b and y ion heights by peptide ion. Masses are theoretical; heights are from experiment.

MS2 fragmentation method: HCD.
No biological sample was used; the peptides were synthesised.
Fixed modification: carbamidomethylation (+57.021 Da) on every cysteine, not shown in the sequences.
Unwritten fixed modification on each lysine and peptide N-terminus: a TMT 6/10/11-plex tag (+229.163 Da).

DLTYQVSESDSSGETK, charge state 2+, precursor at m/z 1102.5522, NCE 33
345.197 = 100 b1
376.276 = 50 y1
458.281 = 55 b2
477.323 = 53 y2
559.329 = 80 b3
606.366 = 10 y3
663.387 = 25 y4
722.392 = 51 b4
750.419 = 20 y5
837.452 = 67 y6
850.451 = 94 b5
949.519 = 37 b6
952.478 = 12 y7
1036.551 = 12 b7
1039.510 = 27 y8
1165.594 = 9 b8
1168.553 = 12 y9
1252.626 = 2 b9
1255.585 = 47 y10
1354.654 = 18 y11
1367.653 = 17 b10
1454.685 = 3 b11
1482.712 = 9 y12
1645.775 = 9 y13
1746.823 = 4 y14

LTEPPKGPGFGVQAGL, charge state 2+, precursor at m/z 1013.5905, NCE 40
132.102 = 6 y1
189.123 = 13 y2
260.160 = 2 y3
343.254 = 100 b1
444.302 = 72 b2
573.345 = 99 b3
639.895 = 2 b8 2+
668.405 = 16 b9 2+
670.397 = 22 b4
727.422 = 4 y13 2+
741.940 = 15 b10 2+
770.450 = 28 b11 2+
819.985 = 8 b12 2+
845.452 = 5 y9
884.014 = 8 b13 2+
902.473 = 4 y10
919.532 = 2 b14 2+
1124.708 = 3 b6
1181.729 = 3 b7
1259.731 = 3 y11
1356.784 = 5 y12
1453.836 = 11 y13

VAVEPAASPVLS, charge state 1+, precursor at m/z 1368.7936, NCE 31
219.134 = 1 y2
329.239 = 20 b1
400.276 = 32 b2
415.255 = 10 y4
499.344 = 42 b3
502.287 = 3 y5
628.387 = 100 b4
725.440 = 8 b5
741.414 = 12 y8
796.477 = 24 b6
867.514 = 33 b7
870.457 = 1 y9
954.546 = 37 b8
1051.599 = 1 b9
1150.667 = 9 b10
1263.751 = 8 b11

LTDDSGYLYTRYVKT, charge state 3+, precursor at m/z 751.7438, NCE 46
343.254 = 89 b1
444.302 = 26 b2
477.323 = 67 y2
559.329 = 69 b3
576.392 = 30 y3
674.356 = 75 b4
718.411 = 3 y9 2+
739.455 = 28 y4
761.388 = 29 b5
790.438 = 18 y11 2+
818.409 = 100 b6
847.951 = 5 y12 2+
981.473 = 50 b7
1094.557 = 16 b8
1159.667 = 5 y7
1257.620 = 3 b9

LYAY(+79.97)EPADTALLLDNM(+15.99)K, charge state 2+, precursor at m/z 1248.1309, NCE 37
343.254 = 100 b1
376.276 = 40 y1
506.318 = 82 b2
523.311 = 6 y2
577.355 = 66 b3
637.354 = 22 y3
752.381 = 13 y4
820.384 = 53 b4
865.465 = 9 y5
949.427 = 85 b5
978.549 = 8 y6
1046.480 = 5 b6
1091.633 = 4 y7
1117.517 = 11 b7
1162.670 = 3 y8
1232.544 = 32 b8
1263.718 = 6 y9
1333.591 = 4 b9
1404.629 = 5 b10
1517.713 = 12 b11
1546.835 = 8 y12
1630.797 = 5 b12
1858.908 = 5 b14

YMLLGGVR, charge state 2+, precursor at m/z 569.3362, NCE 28
175.119 = 100 y1
274.187 = 3 y2
331.209 = 3 y3
388.230 = 16 y4
393.234 = 44 b1
501.314 = 14 y5
524.274 = 24 b2
614.398 = 19 y6
637.358 = 38 b3
745.439 = 38 y7
750.442 = 36 b4
807.464 = 18 b5
864.485 = 59 b6
963.553 = 38 b7

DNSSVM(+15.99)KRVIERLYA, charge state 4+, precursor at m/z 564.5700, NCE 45
253.118 = 39 y2
345.197 = 72 b1
459.240 = 61 b2
459.624 = 12 y9 3+
510.303 = 10 y8 2+
522.303 = 29 y4
546.272 = 81 b3
578.659 = 10 b11 3+
633.304 = 100 b4
651.346 = 19 y5
732.373 = 18 b5
764.430 = 43 y6
863.499 = 36 y7

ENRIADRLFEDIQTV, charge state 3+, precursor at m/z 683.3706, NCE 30
118.086 = 20 y1
219.134 = 73 y2
315.182 = 10 b3 2+
347.193 = 10 y3
359.213 = 17 b1
407.243 = 5 b5 2+
464.756 = 54 b6 2+
542.807 = 7 b7 2+
737.404 = 12 b10 2+
794.918 = 100 b11 2+
845.450 = 12 y14 2+
851.460 = 41 b12 2+
915.489 = 100 b13 2+
928.505 = 7 b6
966.013 = 12 b14 2+
1120.600 = 20 y9

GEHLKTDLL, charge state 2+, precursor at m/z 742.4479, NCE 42
245.186 = 1 y2
287.192 = 28 b1
416.234 = 82 b2
512.321 = 16 b5 2+
553.293 = 100 b3
562.845 = 8 b6 2+
620.359 = 98 b7 2+
666.377 = 44 b4
676.901 = 5 b8 2+
818.518 = 25 y5
931.603 = 10 y6
1068.661 = 6 y7
1197.704 = 3 y8